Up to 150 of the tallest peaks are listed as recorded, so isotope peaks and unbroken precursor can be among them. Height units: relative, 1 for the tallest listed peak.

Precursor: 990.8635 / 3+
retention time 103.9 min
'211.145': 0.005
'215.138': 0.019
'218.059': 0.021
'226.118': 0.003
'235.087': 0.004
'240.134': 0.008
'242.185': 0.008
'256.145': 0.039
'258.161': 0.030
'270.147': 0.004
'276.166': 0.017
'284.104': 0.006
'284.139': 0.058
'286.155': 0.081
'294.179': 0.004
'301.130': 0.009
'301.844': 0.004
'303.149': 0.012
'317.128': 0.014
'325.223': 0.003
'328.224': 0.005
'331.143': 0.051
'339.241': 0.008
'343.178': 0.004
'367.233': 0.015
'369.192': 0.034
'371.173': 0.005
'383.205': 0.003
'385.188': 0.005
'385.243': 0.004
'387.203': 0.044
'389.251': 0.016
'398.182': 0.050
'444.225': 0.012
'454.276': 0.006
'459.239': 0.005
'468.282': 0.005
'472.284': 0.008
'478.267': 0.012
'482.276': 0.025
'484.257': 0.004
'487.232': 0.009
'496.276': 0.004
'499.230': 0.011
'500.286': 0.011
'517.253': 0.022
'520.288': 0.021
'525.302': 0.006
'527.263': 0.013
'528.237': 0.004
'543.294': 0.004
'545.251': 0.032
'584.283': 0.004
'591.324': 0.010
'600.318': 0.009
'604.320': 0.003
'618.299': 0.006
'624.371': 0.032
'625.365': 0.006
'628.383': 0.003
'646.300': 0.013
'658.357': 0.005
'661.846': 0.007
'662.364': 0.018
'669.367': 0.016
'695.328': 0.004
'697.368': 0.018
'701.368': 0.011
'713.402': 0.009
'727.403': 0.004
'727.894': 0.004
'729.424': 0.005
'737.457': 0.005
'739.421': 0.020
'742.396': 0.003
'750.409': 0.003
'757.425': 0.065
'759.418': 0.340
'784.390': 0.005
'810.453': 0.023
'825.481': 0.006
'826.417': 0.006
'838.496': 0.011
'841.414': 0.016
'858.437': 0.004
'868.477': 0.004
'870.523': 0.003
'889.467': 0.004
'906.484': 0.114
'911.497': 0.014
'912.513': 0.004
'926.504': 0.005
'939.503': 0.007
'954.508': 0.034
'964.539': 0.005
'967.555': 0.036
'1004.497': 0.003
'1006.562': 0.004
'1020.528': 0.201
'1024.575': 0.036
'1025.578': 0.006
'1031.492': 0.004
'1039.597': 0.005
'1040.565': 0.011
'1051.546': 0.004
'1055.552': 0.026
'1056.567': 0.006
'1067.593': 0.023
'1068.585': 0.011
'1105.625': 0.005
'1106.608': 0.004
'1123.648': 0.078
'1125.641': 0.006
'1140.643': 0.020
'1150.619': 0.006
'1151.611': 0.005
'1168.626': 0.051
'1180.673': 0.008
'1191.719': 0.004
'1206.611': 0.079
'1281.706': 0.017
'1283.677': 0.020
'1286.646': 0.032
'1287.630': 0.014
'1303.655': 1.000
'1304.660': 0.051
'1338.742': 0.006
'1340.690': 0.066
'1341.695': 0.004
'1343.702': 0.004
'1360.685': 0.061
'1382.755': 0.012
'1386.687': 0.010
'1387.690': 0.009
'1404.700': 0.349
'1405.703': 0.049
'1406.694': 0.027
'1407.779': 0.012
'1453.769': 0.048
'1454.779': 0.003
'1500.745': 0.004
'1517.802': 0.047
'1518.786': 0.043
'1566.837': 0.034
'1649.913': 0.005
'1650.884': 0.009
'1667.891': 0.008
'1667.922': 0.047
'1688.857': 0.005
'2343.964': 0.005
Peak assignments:
- 211.145: int(PI)
- 215.138: int(TI)
- 218.059: int(C(cam)G)
- 240.134: int(PAA)
- 242.185: int(IK)
- 256.145: int(PW-CO)
- 258.161: a2
- 276.166: y2
- 284.139: int(PW)
- 286.155: b2
- 301.130: int(WN)
- 317.128: int(GVC(cam))
- 328.224: int(LIT)
- 331.143: int(C(cam)GL)
- 367.233: int(PIGV)
- 369.192: b3-H2O
- 371.173: int(PAAM)
- 385.188: int(TPW)
- 385.243: int(GLIT)
- 387.203: b3
- 389.251: y3
- 398.182: int(PWN)
- 444.225: int(C(cam)GLI)
- 468.282: int(IKEP)
- 482.276: b4-H2O
- 484.257: int(PAAMI)
- 499.230: int(TPWN)
- 500.286: b4
- 520.288: y4
- 527.263: int(PIGVC(cam))
- 545.251: int(PWNF)
- 584.283: int(PIGVC(cam)G)
- 591.324: y5
- 628.383: b5
- 661.846: b12-H2O++
- 662.364: y6
- 727.403: b13++
- 729.424: a6
- 739.421: b6-H2O
- 742.396: y7-NH3
- 757.425: b6
- 759.418: y7
- 889.467: y8-NH3
- 906.484: y8
- 967.555: b8
- 1006.562: b9-H2O
- 1020.528: y9
- 1024.575: b9
- 1025.578: b9 M+1
- 1105.625: b10-H2O
- 1106.608: b10-NH3
- 1123.648: b10
- 1206.611: y10
- 1283.677: b11
- 1286.646: y11-NH3
- 1303.655: y11
- 1304.660: y11 M+1
- 1340.690: b12
- 1341.695: b12 M+1
- 1386.687: y12-H2O
- 1387.690: y12-H2O M+1
- 1404.700: y12
- 1405.703: y12 M+1
- 1406.694: y12 M+2
- 1453.769: b13
- 1454.779: b13 M+1
- 1500.745: y13-NH3
- 1517.802: y13
- 1649.913: b15-H2O
- 1650.884: b15-NH3
- 1667.922: b15
Shortlist: {"VWTIKEPIGVC(cam)GLITPWNFPAAMITR": "very strong, 99%"}
Modified residues: carbamidomethylation on C11 | Chemical formula: C139H216N34O34S2 | Theoretical neutral mass: 2969.5660 Da | Precursor error: +0.9 ppm | Matched intensity: 81% | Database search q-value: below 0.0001 | Protein match: Succinate-semialdehyde dehydrogenase (SMACR_00212, A0A8S9A7Z7) | Residues: 184-209 | Taxon: Sordaria macrospora

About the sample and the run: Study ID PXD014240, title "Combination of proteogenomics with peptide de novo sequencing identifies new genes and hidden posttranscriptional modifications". Sample from Sordaria macrospora. The digesting enzyme was trypsin.